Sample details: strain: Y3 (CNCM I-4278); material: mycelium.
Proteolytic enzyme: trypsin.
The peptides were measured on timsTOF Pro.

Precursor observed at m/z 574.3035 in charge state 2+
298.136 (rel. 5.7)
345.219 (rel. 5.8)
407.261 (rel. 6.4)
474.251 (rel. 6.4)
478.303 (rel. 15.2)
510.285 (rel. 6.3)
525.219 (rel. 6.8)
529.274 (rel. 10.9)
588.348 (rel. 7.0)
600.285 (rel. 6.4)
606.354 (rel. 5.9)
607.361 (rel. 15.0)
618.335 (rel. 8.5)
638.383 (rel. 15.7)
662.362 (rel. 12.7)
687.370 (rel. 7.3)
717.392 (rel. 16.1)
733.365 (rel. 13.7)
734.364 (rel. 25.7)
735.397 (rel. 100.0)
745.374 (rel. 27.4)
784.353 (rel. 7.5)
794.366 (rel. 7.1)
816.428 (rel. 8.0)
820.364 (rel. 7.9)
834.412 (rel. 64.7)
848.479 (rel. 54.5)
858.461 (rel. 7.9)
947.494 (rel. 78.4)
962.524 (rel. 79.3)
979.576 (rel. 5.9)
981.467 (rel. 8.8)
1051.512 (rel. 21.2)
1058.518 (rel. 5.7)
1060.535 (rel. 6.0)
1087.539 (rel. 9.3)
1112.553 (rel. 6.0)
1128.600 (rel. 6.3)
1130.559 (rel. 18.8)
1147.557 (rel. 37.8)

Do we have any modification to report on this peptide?
Nope.

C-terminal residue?
Lysine, i.e. K.

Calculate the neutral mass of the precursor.
1146.592 Da, found by subtracting 1.00728 from the m/z and multiplying the difference by 2.

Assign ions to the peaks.
- y6, 735.397
- y8, 962.524
- y7, 848.479
- y6-H2O, 717.392
- y4, 478.303
- y3, 407.261
- y5, 606.354

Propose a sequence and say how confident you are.
ANNIEQAIFK
Chance of being right: 0.99